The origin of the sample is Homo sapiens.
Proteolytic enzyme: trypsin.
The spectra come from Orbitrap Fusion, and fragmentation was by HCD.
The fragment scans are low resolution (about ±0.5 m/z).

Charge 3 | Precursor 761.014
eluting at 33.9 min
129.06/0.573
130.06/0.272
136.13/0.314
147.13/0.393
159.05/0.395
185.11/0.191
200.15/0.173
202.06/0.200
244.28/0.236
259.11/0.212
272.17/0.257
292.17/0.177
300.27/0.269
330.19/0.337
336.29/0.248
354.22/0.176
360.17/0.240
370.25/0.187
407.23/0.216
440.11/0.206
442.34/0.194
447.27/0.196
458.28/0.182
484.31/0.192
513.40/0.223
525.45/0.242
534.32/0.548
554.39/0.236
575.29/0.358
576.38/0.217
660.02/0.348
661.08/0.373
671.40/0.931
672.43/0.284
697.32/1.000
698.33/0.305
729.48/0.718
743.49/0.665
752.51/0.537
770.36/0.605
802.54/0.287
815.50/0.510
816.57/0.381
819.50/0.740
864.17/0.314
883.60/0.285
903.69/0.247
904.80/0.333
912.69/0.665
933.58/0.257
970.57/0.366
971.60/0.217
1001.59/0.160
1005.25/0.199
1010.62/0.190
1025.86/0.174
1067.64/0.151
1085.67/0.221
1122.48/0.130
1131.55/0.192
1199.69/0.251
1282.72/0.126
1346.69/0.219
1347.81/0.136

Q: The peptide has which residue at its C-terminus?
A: K, lysine.

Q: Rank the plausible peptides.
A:
* ASNGQWYQM[Oxidation]NDSLVHSSNVK [firm, 99%]

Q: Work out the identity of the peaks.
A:
y1+: 147.13
y3+: 360.17
y4+: 447.27
y5+: 534.32
y6+: 671.40
y6++: 336.29
y7+: 770.36
y8+: 883.60
y8++: 442.34
y9+: 970.57
y10+: 1085.67
y11+: 1199.69
y12+: 1346.69
y14++: 819.50
y15++: 912.69
y17++: 1005.25
b4+: 330.19
b5+: 458.28
y1-H2O+: 129.06
imm(Y): 136.13
y6+ 13C: 672.43
y9+ 13C: 971.60
y12+ 13C: 1347.81